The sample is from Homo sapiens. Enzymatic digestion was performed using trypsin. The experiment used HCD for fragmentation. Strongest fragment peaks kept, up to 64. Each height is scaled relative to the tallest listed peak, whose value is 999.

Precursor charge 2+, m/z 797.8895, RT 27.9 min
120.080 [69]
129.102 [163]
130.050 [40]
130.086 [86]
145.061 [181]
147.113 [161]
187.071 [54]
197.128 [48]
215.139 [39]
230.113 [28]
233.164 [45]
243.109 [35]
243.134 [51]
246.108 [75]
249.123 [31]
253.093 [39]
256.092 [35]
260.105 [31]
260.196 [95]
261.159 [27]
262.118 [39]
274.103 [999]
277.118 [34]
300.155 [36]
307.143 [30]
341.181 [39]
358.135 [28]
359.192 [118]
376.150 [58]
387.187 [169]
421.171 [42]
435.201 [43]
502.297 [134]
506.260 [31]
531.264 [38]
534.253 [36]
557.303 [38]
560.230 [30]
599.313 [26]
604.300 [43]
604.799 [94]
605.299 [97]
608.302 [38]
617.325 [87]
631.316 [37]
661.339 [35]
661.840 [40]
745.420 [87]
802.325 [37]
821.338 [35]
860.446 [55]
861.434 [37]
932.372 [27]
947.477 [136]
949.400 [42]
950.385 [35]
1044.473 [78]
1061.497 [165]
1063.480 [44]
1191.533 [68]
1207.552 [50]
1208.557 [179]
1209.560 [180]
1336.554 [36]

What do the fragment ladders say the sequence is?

Precursor neutral mass is 1593.764 Da (m/z 797.8895, charge state 2+).

y ladder, read from the C-terminal end, beginning with water plus a proton (19.018):
y1 147.113: +128.095 = K
y2 260.196: +113.083 = L/I
y4 502.297: +242.101 = possibly N + Q
y5 617.325: +115.028 = D
y6 745.420: +128.095 = K
y7 860.446: +115.026 = D
y8 947.477: +87.031 = S
Subtracting the last y ion from MH+: 647.29 = a gap, not read here

b series, read from the N-terminus, starting from a proton (1.007):
b2 145.061: +144.054 = possibly G + S
b3 274.103: +129.042 = E
b4 387.187: +113.084 = L/I
b5 534.253: +147.066 = F

Between the cleavages of b 534.253 and y 947.477, by the precursor mass: 114.05 = N

The steps fix (144.054 Da)ELFNSDKD(242.101 Da)LK, where a mass stands for residues that they leave open. Leu and Ile weigh the same, so both are written L.

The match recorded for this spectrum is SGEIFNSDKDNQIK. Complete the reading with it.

SG accounts for the 144.054 gap (calc. 144.053).
NQ accounts for the 242.101 gap (calc. 242.102).
The whole peptide comes to 1593.763 Da, against 1593.764 measured.

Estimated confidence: confident
Marked peaks: {"274.103": "b3", "145.061": "b2", "387.187": "b4", "129.102": "y1-18", "147.113": "y1", "947.477": "y8", "502.297": "y4", "359.192": "a4", "605.299": "y10^2 M+1", "260.196": "y2", "604.799": "y10^2", "617.325": "y5", "745.420": "y6", "130.086": "y1-17", "246.108": "a3", "120.080": "imm F", "860.446": "y7", "187.071": "int(GE)", "243.134": "int(EI)", "233.164": "int(IF-28)", "661.840": "y11^2 M+1", "262.118": "int(FN)", "215.139": "int(EI-28)", "531.264": "y9^2", "534.253": "b5", "300.155": "int(GEI)", "243.109": "int(NQ)", "661.339": "y11^2", "256.092": "b3-18", "506.260": "a5", "358.135": "int(DNQ)", "261.159": "int(IF)", "599.313": "y5-18"}